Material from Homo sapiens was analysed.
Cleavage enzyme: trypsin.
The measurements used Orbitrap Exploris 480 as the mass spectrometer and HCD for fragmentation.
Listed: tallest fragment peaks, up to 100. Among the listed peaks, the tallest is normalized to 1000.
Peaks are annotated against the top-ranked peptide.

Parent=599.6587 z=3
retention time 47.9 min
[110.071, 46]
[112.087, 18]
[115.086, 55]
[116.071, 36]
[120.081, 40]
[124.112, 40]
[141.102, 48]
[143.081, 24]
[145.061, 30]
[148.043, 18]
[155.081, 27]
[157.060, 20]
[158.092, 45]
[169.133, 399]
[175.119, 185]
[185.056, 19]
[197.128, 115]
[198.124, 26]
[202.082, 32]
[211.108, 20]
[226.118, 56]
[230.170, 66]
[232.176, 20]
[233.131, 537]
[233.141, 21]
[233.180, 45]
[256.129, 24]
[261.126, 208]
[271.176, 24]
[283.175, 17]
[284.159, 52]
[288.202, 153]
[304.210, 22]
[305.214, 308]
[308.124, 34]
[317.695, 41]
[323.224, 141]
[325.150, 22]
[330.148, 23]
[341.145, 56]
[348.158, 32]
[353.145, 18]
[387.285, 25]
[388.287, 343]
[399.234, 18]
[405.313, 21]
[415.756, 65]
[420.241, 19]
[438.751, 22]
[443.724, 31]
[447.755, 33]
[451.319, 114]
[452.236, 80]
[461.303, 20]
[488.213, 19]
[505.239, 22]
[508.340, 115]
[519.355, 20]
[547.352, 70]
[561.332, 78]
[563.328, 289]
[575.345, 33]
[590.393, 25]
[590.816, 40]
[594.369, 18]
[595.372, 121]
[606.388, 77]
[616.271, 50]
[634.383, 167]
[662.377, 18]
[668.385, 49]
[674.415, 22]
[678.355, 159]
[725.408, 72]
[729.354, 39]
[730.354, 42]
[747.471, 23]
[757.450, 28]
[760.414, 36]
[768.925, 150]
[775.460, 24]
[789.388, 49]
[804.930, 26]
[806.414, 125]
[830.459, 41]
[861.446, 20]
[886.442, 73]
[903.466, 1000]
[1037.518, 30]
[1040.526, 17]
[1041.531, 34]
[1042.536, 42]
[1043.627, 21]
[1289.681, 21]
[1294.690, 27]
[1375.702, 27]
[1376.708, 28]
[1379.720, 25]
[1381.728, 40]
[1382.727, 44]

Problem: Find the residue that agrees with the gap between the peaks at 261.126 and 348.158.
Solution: Observed difference: 87.032. Matching residue: serine (S). Residue mass: 87.032.

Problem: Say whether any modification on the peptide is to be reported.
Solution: Yes. Present: oxidation on M1 and a TMTpro tag on K5.

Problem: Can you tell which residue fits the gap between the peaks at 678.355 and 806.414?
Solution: Observed difference: 128.059. Matching residue: glutamine (Q). Residue mass: 128.059.

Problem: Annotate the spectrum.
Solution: 175.119 is y1, 288.202 is y2, 563.328 is y4, 678.355 is y5, 806.414 is y6, 903.466 is y7, 452.236 is y7 2+, 668.385 is y8 2+, 725.408 is y9 2+, 768.925 is y10 2+, 261.126 is b2, 348.158 is b3, 447.755 is b5 2+, 158.092 is y1-NH3, 271.176 is y2-NH3, 399.234 is y3-NH3, 789.388 is y6-NH3, 886.442 is y7-NH3, 443.724 is y7-NH3 2+, 760.414 is y10-NH3 2+, 197.128 is b2-CH4SO, 284.159 is b3-CH4SO, 330.148 is b3-H2O, 438.751 is b5-H2O 2+, 233.131 is a2, 198.124 is internal PQ-CO, 202.082 is internal SN, 226.118 is internal PQ, 341.145 is internal PQD, 488.213 is internal PQDF, 519.355 is internal NK[TMTpro]-CO, 547.352 is internal NK[TMTpro], 616.271 is internal PQDFQ, 634.383 is internal SNK[TMTpro], 729.354 is internal PQDFQI, 747.471 is internal LSNK[TMTpro], 112.087 is immonium R-NH3, 120.081 is immonium F, 305.214 is tag ion

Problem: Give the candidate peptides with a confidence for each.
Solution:
* M[Oxidation]LSNK[TMTpro]PQDFQIR (0.99)

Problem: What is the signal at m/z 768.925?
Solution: The ion y10 2+ gives the peak at m/z 768.925; it corresponds to the last 10 residues (SNKPQDFQIR), charge 2+.

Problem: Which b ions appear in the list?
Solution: b2, b3 and b5.

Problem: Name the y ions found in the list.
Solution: y1, y2, y4, y5, y6, y7, y8, y9 and y10.

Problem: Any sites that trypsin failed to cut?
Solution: None.